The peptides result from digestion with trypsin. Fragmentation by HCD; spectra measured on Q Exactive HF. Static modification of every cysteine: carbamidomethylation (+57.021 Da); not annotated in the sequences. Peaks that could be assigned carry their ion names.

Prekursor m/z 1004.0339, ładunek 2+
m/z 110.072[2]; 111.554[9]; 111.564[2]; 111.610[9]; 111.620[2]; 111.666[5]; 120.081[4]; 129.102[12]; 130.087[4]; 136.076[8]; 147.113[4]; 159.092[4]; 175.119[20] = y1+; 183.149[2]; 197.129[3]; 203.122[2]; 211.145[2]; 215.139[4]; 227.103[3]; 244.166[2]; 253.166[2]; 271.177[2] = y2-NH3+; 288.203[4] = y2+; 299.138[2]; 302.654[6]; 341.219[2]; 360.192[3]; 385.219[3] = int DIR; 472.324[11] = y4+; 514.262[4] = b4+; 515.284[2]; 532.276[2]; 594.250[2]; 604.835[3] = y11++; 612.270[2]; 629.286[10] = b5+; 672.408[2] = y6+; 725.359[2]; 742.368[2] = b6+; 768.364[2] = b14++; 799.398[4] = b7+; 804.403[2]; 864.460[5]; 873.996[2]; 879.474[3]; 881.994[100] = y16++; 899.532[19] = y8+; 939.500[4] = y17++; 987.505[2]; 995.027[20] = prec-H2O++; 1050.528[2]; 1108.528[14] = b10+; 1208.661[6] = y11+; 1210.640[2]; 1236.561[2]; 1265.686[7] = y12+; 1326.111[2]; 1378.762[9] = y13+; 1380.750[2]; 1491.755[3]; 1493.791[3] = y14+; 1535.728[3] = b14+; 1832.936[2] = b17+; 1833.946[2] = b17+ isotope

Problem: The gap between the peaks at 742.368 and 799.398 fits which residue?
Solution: Gap 57.030: glycine (G), residue mass 57.021.

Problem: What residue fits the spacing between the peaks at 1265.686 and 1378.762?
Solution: The interval measures 113.076 and matches leucine or isoleucine (L/I), residue mass 113.084.

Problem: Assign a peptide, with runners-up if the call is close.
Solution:
#1 EDIRDLGPPDQVAEALIR (99%)